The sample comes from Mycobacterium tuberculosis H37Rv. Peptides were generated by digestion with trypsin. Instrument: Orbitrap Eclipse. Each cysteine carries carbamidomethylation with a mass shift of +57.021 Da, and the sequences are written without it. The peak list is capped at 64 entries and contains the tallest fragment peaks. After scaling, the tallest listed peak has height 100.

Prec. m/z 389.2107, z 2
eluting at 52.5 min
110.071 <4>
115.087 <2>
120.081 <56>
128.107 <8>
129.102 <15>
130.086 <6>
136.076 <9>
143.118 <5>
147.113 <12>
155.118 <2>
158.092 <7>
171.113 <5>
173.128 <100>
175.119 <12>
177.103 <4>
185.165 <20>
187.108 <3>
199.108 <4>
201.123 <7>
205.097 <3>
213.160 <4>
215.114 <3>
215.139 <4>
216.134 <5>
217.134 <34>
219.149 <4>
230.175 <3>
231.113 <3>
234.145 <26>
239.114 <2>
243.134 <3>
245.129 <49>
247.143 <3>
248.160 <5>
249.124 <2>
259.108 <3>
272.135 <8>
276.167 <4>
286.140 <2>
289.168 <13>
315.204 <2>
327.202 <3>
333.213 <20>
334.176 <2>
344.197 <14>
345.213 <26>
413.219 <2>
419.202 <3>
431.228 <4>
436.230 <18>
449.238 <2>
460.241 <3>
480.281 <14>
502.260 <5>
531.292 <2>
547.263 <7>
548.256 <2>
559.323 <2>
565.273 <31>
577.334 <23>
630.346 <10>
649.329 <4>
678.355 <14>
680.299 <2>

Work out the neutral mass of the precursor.
Evaluating 2 × (m/z − 1.00728) gives 776.407 Da.

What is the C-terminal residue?
The residue is lysine (K).

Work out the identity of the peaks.
y1 (147.113); y2 (248.160); y3 (345.213); y4 (460.241); y6 (630.346); b2 (205.097); y1-H2O (129.102); y1-NH3 (130.086); y3-H2O (327.202); a2 (177.103); imm(F) (120.081)

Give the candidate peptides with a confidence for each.
FGLDPTK 0.99

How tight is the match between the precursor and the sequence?
The theoretical m/z is 389.2107, which gives an error of 0.0 ppm.